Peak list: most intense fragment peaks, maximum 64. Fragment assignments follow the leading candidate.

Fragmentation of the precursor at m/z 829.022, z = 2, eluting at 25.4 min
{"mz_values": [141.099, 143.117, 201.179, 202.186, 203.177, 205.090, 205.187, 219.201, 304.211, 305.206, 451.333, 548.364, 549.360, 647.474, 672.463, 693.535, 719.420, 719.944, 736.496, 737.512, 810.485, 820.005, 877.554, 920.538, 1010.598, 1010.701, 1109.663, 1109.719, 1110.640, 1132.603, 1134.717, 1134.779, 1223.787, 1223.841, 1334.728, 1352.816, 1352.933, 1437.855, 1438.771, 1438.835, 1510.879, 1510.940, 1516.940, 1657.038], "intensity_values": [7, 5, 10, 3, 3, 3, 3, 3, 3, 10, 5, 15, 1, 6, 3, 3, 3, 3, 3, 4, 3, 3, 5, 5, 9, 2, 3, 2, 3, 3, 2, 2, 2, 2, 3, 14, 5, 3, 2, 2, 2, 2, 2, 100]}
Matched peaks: 548.364 y(2) +PK(+304.21), 920.538 y(6), 737.512 b(1) +(+304.21)-K(+304.21), 1010.598 b(4) +GTD, 1109.663 b(5) +V, 877.554 b(3)-H2O, 820.005 parent-H2O 2+
Possible peptides:
- (+304.21)-K(+304.21)GTDVPK(+304.21) (0.80)
- another sequence or form (0.20)
Observed mass: 1656.029 Da

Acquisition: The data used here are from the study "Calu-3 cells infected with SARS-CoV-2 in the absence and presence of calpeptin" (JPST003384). Organism of origin: Homo sapiens. Experimental condition: strain: Calu-3; material: cells. Digestion of the proteins employed trypsin. Measurements were performed with TripleTOF 5600 as the instrument.